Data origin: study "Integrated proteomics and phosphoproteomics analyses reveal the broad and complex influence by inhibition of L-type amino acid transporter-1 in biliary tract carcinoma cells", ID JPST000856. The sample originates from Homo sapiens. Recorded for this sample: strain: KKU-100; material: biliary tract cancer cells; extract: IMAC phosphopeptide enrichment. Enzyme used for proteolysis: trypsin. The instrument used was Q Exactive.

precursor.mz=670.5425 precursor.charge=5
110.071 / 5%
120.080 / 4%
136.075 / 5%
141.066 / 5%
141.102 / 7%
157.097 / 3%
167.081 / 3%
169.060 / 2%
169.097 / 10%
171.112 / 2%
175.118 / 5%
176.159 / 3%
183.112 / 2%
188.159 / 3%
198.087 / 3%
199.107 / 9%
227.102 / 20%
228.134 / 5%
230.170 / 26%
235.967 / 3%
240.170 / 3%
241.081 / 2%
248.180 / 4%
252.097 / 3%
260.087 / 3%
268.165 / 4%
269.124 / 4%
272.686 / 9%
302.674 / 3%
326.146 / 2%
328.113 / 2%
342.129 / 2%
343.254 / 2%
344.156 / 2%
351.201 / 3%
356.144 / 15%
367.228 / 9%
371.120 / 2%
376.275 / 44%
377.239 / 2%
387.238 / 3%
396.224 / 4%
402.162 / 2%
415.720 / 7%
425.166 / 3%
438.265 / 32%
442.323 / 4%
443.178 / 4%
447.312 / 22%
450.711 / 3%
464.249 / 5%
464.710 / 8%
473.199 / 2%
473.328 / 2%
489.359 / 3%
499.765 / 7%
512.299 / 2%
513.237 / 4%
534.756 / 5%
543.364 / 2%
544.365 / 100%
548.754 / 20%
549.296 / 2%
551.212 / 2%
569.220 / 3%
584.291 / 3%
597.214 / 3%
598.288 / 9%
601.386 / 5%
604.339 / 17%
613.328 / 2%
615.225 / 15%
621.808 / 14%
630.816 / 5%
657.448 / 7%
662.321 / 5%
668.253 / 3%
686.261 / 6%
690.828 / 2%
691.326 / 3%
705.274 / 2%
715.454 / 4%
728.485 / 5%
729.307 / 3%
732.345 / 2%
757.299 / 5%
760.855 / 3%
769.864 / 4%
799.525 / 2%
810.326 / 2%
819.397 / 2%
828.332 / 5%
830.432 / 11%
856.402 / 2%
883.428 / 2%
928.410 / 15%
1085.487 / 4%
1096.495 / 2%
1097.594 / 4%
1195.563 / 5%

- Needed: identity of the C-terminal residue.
  K, lysine.

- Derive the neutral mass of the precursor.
  3347.676 Da, where the mass equals 5 times (m/z − 1.00728).

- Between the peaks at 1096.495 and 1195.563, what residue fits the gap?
  Observed difference: 99.068. Matching residue: valine (V). Residue mass: 99.068.

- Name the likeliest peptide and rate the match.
  (tmt)-HAPS(ph)PEPAVQGTGVAGVPEESGDAAAIPAK(tmt), probability 99%

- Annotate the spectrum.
  376.275: y1
447.312: y2
544.365: y3
272.686: y3++
657.448: y4
728.485: y5
799.525: y6
367.228: b1
438.265: b2
268.165: b3++
928.410: b6
464.710: b6++
513.237: b7++
1096.495: b8
548.754: b8++
1195.563: b9
598.288: b9++
662.321: b10++
690.828: b11++
769.864: b13++
819.397: b14++
883.428: b16++
604.339: b4-H3PO4
302.674: b4-H3PO4++
351.201: b5-H3PO4++
830.432: b6-H3PO4
415.720: b6-H3PO4++
464.249: b7-H3PO4++
499.765: b8-H3PO4++
1097.594: b9-H3PO4
549.296: b9-H3PO4++
613.328: b10-H3PO4++
732.345: b12-H2O++
760.855: b13-H2O++
141.102: internal-AP-CO
157.097: internal-GV
169.097: internal-AP
171.112: internal-AV
199.107: internal-PE-CO
227.102: internal-PE
228.134: internal-VQ
260.087: internal-SGD
344.156: internal-QGTG
356.144: internal-PEE
396.224: internal-PAVQ
443.178: internal-PEES
615.225: internal-PEESGD
110.071: immonium H
230.170: whole tag
691.326: b11++ M+1

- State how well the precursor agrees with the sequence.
  By calculation the m/z is 670.5434, which means an error of -1.3 ppm.